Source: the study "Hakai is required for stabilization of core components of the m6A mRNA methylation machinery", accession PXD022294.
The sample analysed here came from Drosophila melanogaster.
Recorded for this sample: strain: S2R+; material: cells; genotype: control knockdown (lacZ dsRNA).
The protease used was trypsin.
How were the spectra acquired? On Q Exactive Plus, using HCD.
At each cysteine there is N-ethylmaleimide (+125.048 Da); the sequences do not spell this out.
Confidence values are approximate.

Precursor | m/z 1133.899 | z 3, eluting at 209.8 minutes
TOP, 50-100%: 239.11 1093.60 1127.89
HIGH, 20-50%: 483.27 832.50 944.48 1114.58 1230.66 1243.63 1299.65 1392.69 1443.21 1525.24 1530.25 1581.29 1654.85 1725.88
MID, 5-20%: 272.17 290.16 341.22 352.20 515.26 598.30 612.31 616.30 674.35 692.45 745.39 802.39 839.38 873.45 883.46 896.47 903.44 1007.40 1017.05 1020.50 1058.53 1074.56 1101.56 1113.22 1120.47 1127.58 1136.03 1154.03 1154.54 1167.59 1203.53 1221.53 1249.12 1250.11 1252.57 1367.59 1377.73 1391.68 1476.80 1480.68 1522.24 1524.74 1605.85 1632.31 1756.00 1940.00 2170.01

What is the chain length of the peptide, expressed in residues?
The peptide has 29 residues.

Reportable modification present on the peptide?
No, there is none to report.

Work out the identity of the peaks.
272.17 (y_2) | 483.27 (y_4) | 612.31 (y_5) | 883.46 (y_8) | 1093.60 (y_10) | 1230.66 (y_11) | 1377.73 (y_12) | 1476.80 (y_13) | 1605.85 (y_14) | 896.47 (y_16^2) | 1017.05 (y_18^2) | 1074.56 (y_19^2) | 1167.59 (y_21^2) | 1249.12 (y_22^2) | 1299.65 (y_23^2) | 1392.69 (y_24^2) | 1443.21 (y_25^2) | 1524.74 (y_26^2) | 1581.29 (y_27^2) | 239.11 (b_2) | 352.20 (b_3) | 515.26 (b_4) | 802.39 (b_6) | 903.44 (b_7) | 1252.57 (b_10) | 1367.59 (b_11) | 1480.68 (b_12) | 2170.01 (b_18) | 1154.03 (b_19^2) | 598.30 (b_5-H2O) | 839.38 (b_14-H2O^2) | 1250.11 (b_21-H2O^2) | 1127.89 (parent-H2O^3) | 1154.54 (b_19^2+i) | 1525.24 (y_26^2+i)

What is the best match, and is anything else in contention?
HTLYTWTYADDIQSVEVFHPLGTIEPNPR - 90%

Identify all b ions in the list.
b2, b3, b4, b6, b7, b10, b11, b12, b18 and b19.